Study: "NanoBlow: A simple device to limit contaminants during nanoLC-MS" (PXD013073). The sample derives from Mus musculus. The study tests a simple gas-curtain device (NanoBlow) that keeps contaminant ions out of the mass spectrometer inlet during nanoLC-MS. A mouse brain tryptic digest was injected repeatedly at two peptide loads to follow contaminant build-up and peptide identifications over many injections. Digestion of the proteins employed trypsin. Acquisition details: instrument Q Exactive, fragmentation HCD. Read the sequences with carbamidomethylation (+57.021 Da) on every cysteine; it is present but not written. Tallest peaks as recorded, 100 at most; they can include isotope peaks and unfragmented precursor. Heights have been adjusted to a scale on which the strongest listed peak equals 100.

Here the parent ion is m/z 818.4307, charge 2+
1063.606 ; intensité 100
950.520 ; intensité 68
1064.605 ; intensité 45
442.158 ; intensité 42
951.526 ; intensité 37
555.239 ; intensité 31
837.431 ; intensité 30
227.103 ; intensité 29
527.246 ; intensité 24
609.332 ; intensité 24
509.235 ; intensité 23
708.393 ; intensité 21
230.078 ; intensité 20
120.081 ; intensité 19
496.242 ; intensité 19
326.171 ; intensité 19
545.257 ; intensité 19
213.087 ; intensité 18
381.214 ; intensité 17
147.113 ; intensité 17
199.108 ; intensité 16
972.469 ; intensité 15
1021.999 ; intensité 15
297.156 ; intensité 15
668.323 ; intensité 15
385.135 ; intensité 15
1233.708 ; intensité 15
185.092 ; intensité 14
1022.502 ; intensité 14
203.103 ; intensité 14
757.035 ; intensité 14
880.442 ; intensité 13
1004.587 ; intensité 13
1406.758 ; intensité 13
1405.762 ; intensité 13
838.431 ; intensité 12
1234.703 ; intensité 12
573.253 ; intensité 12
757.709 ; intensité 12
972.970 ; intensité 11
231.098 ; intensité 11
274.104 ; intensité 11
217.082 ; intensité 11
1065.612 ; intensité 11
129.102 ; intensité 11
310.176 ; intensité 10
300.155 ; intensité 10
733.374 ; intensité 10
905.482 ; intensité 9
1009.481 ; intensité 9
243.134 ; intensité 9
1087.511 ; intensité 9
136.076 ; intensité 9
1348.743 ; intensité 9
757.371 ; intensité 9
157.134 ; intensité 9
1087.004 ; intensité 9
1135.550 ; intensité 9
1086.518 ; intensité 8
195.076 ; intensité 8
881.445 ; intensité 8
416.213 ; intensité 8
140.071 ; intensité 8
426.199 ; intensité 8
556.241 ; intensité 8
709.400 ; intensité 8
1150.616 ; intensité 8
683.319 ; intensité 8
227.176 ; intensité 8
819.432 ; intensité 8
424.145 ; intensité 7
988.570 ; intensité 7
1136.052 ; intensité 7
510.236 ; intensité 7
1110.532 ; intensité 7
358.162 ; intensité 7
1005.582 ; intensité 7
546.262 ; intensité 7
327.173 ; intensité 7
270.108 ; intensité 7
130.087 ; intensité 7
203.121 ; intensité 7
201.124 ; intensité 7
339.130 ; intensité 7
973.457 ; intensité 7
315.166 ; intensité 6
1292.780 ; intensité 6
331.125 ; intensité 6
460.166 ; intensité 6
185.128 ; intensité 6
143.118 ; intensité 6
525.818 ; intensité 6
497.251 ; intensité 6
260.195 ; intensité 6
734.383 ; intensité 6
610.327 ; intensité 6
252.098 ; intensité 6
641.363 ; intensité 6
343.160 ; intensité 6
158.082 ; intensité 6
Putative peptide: ETGDGIILEVLDAYK (99%)
Chemical formula: C73H118N16O26; Source protein: Protein piccolo (Pclo, Q9QYX7); Location: 2240-2254; Precursor neutral mass: 1634.847 Da
Matched peaks: 129.102 (y1-H2O), 130.087 (y1-NH3), 136.076 (Imm-Y), 147.113 (y1), 203.103 (a2), 213.087 (b2-H2O), 227.176 (int. II), 230.078 (int. GDG), 231.098 (b2), 243.134 (int. LE), 270.108 (b3-H2O), 274.104 (int. TGD), 300.155 (int. LDA), 310.176 (y2), 331.125 (int. TGDG), 343.160 (int. GDGI), 381.214 (y3), 385.135 (b4-H2O), 442.158 (b5-H2O), 460.166 (b5), 496.242 (y4), 545.257 (a6), 546.262 (a6 iso1), 555.239 (b6-H2O), 556.241 (b6-H2O iso1), 573.253 (b6), 609.332 (y5), 668.323 (b7-H2O), 708.393 (y6), 709.400 (y6 iso1), 837.431 (y7), 838.431 (y7 iso1), 950.520 (y8), 951.526 (y8 iso1), 1063.606 (y9), 1064.605 (y9 iso1), 1065.612 (y9 iso2), 1233.708 (y11), 1234.703 (y11 iso1), 1348.743 (y12), 1405.762 (y13), 1406.758 (y13 iso1)